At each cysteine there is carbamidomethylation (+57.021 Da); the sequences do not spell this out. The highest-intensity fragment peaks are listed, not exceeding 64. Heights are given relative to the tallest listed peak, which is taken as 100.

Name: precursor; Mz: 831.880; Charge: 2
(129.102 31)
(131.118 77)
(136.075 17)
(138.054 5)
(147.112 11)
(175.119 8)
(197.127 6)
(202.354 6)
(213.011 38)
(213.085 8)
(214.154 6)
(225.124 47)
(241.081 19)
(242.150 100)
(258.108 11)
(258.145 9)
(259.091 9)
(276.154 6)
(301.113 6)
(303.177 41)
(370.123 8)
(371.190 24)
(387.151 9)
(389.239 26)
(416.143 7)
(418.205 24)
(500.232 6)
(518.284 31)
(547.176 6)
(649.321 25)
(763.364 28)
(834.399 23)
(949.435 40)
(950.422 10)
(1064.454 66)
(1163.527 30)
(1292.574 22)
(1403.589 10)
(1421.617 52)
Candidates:
  LQEEVDDANMELEK - confident
Calculated monoisotopic mass: 1661.7454 Da
Explained intensity: 72%
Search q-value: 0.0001
Protein match: Myosin motor domain-containing protein (DPMN_026642, A0A9D4RDQ0)
Protein positions: 1318-1331
Taxon: Dreissena polymorpha
Measured neutral mass: 1661.745 Da
Residues the ladder does not order: L1-Q2
Ions assigned: y1 (147.112), y2 (276.154), y3 (389.239), y4 (518.284), y5 (649.321), y6 (763.364), y7 (834.399), y8 (949.435), y9 (1064.454), y10 (1163.527), y11 (1292.574), y12 (1421.617), b2 (242.150), b3 (371.190), b4 (500.232), y1-H2O (129.102), y2-H2O (258.145), y12-H2O (1403.589), b2-NH3 (225.124), a2 (214.154), internal EE-H2O (241.081), internal QE (258.108), internal EE (259.091), internal DAN (301.113), internal QEE (387.151), internal DDAN (416.143)

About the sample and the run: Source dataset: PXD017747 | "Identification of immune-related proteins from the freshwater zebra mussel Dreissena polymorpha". The analysed material came from Dreissena polymorpha. Protease used: trypsin. Mass spectrometer: Q Exactive HF.